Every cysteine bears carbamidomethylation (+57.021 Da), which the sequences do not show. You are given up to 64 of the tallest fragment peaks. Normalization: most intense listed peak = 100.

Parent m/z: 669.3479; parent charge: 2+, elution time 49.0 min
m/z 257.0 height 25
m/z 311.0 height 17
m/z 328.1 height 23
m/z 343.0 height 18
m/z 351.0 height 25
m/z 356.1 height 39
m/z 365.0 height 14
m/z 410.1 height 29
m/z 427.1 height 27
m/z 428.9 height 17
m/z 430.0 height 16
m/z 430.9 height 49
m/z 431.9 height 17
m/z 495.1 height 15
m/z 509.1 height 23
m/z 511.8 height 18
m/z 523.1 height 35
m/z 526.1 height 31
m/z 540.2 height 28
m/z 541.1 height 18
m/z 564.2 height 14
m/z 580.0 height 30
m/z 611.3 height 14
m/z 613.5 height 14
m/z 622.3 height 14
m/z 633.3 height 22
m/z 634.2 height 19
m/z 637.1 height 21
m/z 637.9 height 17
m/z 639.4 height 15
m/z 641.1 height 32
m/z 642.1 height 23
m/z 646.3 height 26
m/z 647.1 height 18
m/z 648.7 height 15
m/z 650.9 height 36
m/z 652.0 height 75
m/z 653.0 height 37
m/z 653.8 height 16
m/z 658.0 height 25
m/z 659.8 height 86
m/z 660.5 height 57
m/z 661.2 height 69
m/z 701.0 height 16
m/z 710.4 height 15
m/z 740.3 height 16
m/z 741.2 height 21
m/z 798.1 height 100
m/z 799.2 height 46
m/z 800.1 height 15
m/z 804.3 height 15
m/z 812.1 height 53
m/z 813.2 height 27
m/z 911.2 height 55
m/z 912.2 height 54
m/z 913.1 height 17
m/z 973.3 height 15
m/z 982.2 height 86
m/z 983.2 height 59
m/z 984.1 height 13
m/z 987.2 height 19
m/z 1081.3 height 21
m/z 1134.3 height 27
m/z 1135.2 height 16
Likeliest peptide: ANAVAVGNYLMSK (very high, 99%)
Mods: none
Formula: C58H96N16O18S
Monoisotopic mass: 1336.6809 Da
Mass error: +0.2 ppm
Matched intensity: 33%
Order taken from the database: A1-A3, G7-N8, Y9-L10, M11-K13
Interpreted peaks:
m/z 365.0: y3+ +MSK
m/z 641.1: y5+ +YL
m/z 812.1: y7+ +GN
m/z 911.2: y8+ +V
m/z 982.2: y9+ +A
m/z 1081.3: y10+ +V
m/z 257.0: b3+ +ANA
m/z 356.1: b4+ +V
m/z 427.1: b5+ +A
m/z 526.1: b6+ +V
m/z 973.3: b10+
m/z 410.1: b5-NH3+
m/z 509.1: b6-NH3+
m/z 328.1: a4+
m/z 660.5: parent-H2O++
m/z 813.2: y7+ 13C
m/z 983.2: y9+ 13C

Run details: Proteolysis was carried out with trypsin. These are CID spectra. MS2 resolution: low (0.5 m/z tolerance).